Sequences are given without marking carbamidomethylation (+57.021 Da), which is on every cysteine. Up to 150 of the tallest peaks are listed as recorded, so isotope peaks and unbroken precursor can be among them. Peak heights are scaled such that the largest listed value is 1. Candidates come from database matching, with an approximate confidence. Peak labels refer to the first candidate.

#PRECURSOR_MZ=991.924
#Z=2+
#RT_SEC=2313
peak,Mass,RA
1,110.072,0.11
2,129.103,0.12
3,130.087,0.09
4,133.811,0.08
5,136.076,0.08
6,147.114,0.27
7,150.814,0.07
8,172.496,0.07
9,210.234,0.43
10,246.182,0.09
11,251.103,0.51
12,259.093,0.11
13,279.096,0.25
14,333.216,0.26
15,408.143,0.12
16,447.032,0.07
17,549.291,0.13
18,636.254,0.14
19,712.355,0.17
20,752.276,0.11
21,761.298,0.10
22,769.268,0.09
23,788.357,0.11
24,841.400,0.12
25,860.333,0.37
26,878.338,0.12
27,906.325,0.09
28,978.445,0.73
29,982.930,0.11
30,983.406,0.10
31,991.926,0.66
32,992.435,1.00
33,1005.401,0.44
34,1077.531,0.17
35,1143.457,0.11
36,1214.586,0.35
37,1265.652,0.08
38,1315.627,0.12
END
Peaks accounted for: 147.114 y1 +K | 246.182 y2 +V | 333.216 y3 +S | 549.291 y5 +SE | 712.355 y6 +Y | 841.400 y7 +E | 978.445 y8 +H | 1077.531 y9 +V | 1214.586 y10 +H | 1315.627 y11 +T | 788.357 y13^2 +EM | 279.096 b2 +DY | 408.143 b3 +E | 769.268 b6 +EMT | 906.325 b7 +H | 1005.401 b8 +V | 636.254 b10^2 +HE | 761.298 b12^2 +YS | 129.103 y1-H2O | 130.087 y1-NH3 | 860.333 b14-H2O^2 | 251.103 a2 | 878.338 a7 | 982.930 precursor-H2O^2 | 983.406 precursor-NH3^2 | 991.926 precursor^2 | 259.093 internal-EE | 110.072 imm H | 136.076 imm Y | 992.435 precursor^2 M+1
What it could be:
1. DYEEMTHVHEYSESVK, probability 0.99
Mods: none
Chemical formula: C85H123N21O32S
Bonds covered: 13 of 15
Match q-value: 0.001
Protein's organism: Clostridioides difficile
Precursor neutral mass: 1981.833 Da
Specificity: one end was not made by the enzyme
Order not shown by the fragments: D1-Y2, E4-M5

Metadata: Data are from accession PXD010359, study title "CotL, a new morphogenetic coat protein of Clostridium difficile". Taxon: Clostridioides difficile 630. Conditions of this sample: strain: 630; material: spores; extract: total spore proteins, urea 8 M. Enzymatic digestion was performed using trypsin. Acquisition: HCD on Q Exactive HF.